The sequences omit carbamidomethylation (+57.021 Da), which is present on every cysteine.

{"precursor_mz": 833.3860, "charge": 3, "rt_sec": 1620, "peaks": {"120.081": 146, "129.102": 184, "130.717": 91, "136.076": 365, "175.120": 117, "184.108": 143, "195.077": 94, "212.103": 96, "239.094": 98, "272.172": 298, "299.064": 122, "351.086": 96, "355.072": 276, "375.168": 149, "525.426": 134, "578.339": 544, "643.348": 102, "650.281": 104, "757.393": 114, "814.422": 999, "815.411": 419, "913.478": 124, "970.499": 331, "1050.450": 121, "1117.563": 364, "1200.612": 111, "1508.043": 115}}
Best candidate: NPYFDKNGNPSM(+15.99)FGVGNTAAQPR [fairly confident, 90%]
Mods: oxidation on M12
Calculated mass: 2497.1445 Da
Precursor error: -3.3 ppm
Protein's organism: Homo sapiens
Order not fixed by the main ion series: N1-P2, F4-N9, P10-M12, T18-Q21
Fragment annotation: 175.120 y1 | 272.172 y2 | 643.348 y6 | 757.393 y7 | 814.422 y8 | 913.478 y9 | 970.499 y10 | 1117.563 y11 | 212.103 b2 | 375.168 b3 | 1050.450 b9 | 1200.612 y12-CH4SO | 195.077 b2-NH3 | 184.108 a2 | 120.081 imm. F | 136.076 imm. Y

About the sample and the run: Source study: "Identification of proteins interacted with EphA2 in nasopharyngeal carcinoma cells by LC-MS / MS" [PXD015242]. The origin of the sample is Homo sapiens. Conditions of this sample: strain: 5-8F nasopharyngeal carcinoma cell line; material: cell lysate; health: nasopharyngeal carcinoma; extract: anti-EphA2 co-immunoprecipitate, SDS-PAGE in-gel tryptic digest. Digest: trypsin. Instrument: Q Exactive (fragmentation by HCD).